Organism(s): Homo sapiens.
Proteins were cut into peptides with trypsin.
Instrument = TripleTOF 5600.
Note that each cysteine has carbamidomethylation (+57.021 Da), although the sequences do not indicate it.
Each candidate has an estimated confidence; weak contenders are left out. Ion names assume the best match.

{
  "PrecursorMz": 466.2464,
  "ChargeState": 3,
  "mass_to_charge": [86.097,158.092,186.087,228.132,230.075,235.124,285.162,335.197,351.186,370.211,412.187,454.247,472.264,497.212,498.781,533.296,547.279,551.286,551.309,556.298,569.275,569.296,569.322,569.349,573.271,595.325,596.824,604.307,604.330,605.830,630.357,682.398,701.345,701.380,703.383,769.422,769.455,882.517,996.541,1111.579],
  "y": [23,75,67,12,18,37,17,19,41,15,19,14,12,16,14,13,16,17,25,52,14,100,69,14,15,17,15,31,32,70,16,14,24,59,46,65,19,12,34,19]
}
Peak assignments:
m/z 604.307: y5
m/z 351.186: y6²⁺
m/z 370.211: b3
m/z 595.325: b5
m/z 86.097: imm(L/I)
Candidates: {"QQLPQTPPSCLK": "good"}
Chemical formula: C60H101N17O19S; Calculated monoisotopic mass: 1395.7180 Da; Precursor error: -0.5 ppm; Intensity explained: 11%; Cleavages seen: 4 of 11; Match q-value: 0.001; Taxon: Homo sapiens; Residues whose order the peaks leave open: Q1-L3, P4-Q5, P8-K12